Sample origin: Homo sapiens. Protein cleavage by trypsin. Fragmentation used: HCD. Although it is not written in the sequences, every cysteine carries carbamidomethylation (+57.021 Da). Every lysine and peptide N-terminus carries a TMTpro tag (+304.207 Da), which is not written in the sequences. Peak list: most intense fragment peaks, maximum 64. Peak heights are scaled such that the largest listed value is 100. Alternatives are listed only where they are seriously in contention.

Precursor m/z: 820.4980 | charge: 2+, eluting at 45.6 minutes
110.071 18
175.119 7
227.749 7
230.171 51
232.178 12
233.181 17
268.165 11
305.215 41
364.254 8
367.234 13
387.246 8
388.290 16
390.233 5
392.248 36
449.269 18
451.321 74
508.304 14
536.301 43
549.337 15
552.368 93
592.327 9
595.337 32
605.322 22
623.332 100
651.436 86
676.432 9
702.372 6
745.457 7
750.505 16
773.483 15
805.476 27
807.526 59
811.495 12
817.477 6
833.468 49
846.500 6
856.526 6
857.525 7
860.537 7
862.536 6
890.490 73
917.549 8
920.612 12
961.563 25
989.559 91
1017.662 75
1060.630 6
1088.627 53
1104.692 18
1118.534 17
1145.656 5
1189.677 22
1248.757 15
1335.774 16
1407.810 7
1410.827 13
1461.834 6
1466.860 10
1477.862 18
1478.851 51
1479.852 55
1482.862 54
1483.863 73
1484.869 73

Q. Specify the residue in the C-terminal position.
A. Lysine [K].

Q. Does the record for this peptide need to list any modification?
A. No, none to report.

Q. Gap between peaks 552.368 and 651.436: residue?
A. The interval measures 99.068 and matches valine (V), residue mass 99.068.

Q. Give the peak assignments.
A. y1 = 451.321 | y2 = 552.368 | y3 = 651.436 | y4 = 750.505 | y5 = 807.526 | y6 = 920.612 | y7 = 1017.662 | y8 = 1104.692 | y10 = 1248.757 | b1 = 392.248 | b2 = 449.269 | b3 = 536.301 | b4 = 623.332 | b6 = 833.468 | b7 = 890.490 | b8 = 989.559 | b9 = 1088.627 | b10 = 1189.677 | b4-H2O = 605.322 | b5-H2O = 702.372 | a1 = 364.254 | a3 = 508.304 | a4 = 595.337 | a6 = 805.476 | a8 = 961.563 | a9 = 1060.630 | precursor-H2O++ = 811.495 | internal PLG = 268.165 | internal PLGV = 367.234 | whole tag = 305.215

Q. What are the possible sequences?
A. SGSSPLGVVTK
Confidence: almost certain
Other candidates: none

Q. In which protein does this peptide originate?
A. Zinc finger protein 516 (ZNF516, Q92618), residues 849 to 859.